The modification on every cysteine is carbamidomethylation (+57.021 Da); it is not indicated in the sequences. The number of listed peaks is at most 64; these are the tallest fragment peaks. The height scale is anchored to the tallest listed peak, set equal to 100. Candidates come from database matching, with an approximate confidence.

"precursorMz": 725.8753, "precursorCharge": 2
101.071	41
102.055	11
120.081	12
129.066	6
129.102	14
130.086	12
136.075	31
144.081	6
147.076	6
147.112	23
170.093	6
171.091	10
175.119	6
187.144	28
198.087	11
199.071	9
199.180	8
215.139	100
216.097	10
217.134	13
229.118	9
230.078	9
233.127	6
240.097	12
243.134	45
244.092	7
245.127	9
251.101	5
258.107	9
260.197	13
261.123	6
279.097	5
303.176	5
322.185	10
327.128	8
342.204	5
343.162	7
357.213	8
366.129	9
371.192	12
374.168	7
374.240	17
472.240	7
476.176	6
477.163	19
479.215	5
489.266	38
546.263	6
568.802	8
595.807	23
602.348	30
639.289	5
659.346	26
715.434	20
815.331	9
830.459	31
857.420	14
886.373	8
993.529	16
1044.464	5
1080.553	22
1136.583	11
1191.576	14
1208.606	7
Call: LEQSYDLIDNLK, very strong, 99%
Formula: C64H103N15O23
Calculated mass: 1449.7351 Da
Precursor error: +0.6 ppm
Cleavages seen: 10 of 11
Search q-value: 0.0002
Observed mass: 1449.736 Da
Order not shown by the fragments: L1-E2
Peak annotations: immonium Q 101.071, immonium E 102.055, y1-18 129.102, y1-17 130.086, immonium Y 136.075, y1 147.112, int. QS-18 198.087, a2 215.139, int. QS 216.097, int. DL 229.118, int. DN 230.078, int. EQ-18 240.097, b2 243.134, int. SY 251.101, int. EQ 258.107, y2 260.197, int. YD 279.097, int. DLI 342.204, int. IDN 343.162, y3-17 357.213, int. SYD 366.129, b3 371.192, y3 374.240, y4-17 472.240, int. SYDL 479.215, y4 489.266, y10-18^2 595.807, y5 602.348, y6 715.434, y7 830.459, y8 993.529, y9 1080.553, y10 1208.606

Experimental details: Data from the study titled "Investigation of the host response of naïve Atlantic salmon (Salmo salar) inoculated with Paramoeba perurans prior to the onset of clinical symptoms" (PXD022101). The material is from Salmo salar. Conditions of this sample: material: blood serum. Digest: trypsin. Instrument and fragmentation method: Q Exactive, HCD.